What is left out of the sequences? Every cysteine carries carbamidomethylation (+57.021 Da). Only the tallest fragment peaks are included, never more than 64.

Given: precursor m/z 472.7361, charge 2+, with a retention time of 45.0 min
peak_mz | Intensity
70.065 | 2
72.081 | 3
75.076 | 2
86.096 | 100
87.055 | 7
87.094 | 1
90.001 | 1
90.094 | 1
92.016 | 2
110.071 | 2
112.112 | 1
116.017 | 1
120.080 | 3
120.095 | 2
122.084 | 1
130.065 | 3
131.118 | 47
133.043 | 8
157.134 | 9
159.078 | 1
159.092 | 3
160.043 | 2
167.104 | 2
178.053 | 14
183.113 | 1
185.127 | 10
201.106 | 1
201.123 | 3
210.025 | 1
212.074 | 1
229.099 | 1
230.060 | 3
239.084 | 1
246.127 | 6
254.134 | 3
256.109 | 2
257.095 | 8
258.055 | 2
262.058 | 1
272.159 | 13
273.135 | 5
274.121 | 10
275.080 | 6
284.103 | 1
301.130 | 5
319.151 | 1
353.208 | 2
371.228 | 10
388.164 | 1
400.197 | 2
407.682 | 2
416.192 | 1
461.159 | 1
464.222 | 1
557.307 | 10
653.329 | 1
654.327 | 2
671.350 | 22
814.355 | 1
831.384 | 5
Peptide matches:
#1 LCNWVSR[Label:13C(6)15N(4)] 99%
Elemental formula: C34[13C]6H63N9[15N]4O11S; Intensity explained: 65%; Bond coverage: 6 of 6; Measured neutral mass: 943.458 Da
Explained peaks: 72.081 is Imm-V, 86.096 is Imm-L/I, 87.055 is Imm-N, 133.043 is Imm-C(cam), 159.092 is Imm-W, 185.127 is y1, 246.127 is a2, 256.109 is b2-H2O, 272.159 is y2, 273.135 is int. NW-CO, 274.121 is b2, 275.080 is int. CN, 301.130 is int. NW, 371.228 is y3, 388.164 is b3, 400.197 is int. NWV, 407.682 is y6-NH3(2+), 416.192 is y6(2+), 461.159 is int. CNW, 464.222 is precursor-NH3(2+), 557.307 is y4, 654.327 is y5-NH3, 671.350 is y5, 814.355 is y6-NH3, 831.384 is y6

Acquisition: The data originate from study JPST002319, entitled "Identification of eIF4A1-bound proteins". This one is from Homo sapiens. Recorded for this sample: strain: HEK293; material: cells; extract: streptavidin pulldown; silac mix: light naive cells vs heavy SBP-tagged eIF4A1-expressing cells. The proteins were cleaved with trypsin. Instrument: Q Exactive.